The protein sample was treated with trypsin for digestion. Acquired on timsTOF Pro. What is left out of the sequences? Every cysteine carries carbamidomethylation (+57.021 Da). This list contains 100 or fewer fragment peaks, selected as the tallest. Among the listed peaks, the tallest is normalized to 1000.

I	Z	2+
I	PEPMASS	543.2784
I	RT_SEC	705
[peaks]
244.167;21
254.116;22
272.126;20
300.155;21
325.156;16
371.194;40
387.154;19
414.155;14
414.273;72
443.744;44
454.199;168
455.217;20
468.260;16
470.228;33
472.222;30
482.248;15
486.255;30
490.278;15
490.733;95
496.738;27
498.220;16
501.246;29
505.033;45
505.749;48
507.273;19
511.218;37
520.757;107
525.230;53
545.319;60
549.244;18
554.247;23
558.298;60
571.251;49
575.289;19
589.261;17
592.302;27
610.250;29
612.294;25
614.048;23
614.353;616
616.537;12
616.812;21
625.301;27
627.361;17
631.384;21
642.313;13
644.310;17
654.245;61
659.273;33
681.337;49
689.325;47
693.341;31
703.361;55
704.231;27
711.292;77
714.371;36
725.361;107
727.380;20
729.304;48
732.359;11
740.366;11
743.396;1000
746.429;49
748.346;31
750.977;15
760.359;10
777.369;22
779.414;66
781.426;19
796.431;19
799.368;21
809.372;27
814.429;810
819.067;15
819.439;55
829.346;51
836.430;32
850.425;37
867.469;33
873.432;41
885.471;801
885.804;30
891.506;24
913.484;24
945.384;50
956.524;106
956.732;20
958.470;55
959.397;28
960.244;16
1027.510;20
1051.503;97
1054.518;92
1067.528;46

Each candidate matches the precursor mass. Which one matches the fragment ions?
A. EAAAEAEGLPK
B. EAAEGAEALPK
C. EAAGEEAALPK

Option A. Tally of matched b and y ions: 8 for A, 5 for B and 5 for C.

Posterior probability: 0.99
Labelled peaks: 244.167 y2 | 414.273 y4 | 614.353 y6 | 743.396 y7 | 814.429 y8 | 885.471 y9 | 272.126 b3 | 729.304 b8 | 796.431 y8-H2O | 867.469 y9-H2O | 254.116 b3-H2O | 325.156 b4-H2O | 454.199 b5-H2O | 525.230 b6-H2O | 711.292 b8-H2O | 300.155 int. EGL | 371.194 int. AEGL | 387.154 int. EAEG